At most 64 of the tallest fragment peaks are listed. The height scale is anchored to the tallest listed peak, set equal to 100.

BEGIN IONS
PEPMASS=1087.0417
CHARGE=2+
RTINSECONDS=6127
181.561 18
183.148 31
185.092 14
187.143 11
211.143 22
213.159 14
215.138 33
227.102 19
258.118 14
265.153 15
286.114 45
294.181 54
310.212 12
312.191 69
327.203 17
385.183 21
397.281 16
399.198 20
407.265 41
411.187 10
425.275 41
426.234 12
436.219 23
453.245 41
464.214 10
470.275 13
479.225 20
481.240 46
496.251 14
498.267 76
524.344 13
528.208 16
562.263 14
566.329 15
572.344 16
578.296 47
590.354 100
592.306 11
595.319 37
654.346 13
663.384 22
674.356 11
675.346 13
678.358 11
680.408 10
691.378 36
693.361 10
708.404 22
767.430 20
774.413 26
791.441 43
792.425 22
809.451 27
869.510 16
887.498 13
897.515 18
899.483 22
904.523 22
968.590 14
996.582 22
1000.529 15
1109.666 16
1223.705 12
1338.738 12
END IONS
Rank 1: AVVERAGTIVLNDGEELDSW - very likely, 90%
Mods: none
Calculated monoisotopic mass: 2172.0699 Da
Mass error: -0.5 ppm
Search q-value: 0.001
Protein match: Rap guanine nucleotide exchange factor 2 (RAPGEF2, Q9Y4G8)
Position in protein: 154-173
Order not fixed by the main ion series: A1-I9, G14-W20
Peak labels: 897.515 = b9; 968.590 = a10; 996.582 = b10; 1109.666 = b11; 1223.705 = b12; 1338.738 = b13

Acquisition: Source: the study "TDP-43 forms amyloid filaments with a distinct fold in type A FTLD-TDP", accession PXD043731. The sample was taken from Homo sapiens. Digestion protease: chymotrypsin. Setup: Orbitrap Eclipse, HCD.